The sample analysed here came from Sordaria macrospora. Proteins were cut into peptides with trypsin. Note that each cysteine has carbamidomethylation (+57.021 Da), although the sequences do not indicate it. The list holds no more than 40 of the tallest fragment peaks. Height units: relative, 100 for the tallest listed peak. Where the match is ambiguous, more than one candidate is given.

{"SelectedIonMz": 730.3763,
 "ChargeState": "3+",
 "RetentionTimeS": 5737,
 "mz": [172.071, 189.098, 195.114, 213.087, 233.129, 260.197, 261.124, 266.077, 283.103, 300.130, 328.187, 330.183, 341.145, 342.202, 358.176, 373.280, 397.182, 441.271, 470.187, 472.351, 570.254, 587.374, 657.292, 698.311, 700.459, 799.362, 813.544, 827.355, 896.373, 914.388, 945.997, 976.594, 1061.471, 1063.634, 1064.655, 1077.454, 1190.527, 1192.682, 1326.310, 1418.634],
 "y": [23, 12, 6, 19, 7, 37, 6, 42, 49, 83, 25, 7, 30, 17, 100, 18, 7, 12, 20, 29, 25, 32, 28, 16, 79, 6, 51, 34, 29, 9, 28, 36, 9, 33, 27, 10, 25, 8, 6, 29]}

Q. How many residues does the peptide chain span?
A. It has 19 residues.

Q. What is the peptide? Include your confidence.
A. NGQPPYPDQESYLLDVLLK - near certain, 99%

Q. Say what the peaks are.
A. 172.071 b2, 195.114 internal PP, 213.087 internal PD, 233.129 internal PY-CO, 260.197 y2, 261.124 internal PY, 283.103 b3-NH3, 300.130 b3, 328.187 internal LDV, 341.145 internal PDQ, 342.202 internal LLD, 358.176 internal PPY, 373.280 y3, 397.182 b4, 441.271 internal LLDV, 470.187 internal PDQE, 472.351 y4, 570.254 internal PPYPD, 587.374 y5, 657.292 b6, 698.311 internal PPYPDQ, 700.459 y6, 813.544 y7, 976.594 y8, 1063.634 y9, 1192.682 y10

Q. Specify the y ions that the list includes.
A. y2, y3, y4, y5, y6, y7, y8, y9 and y10.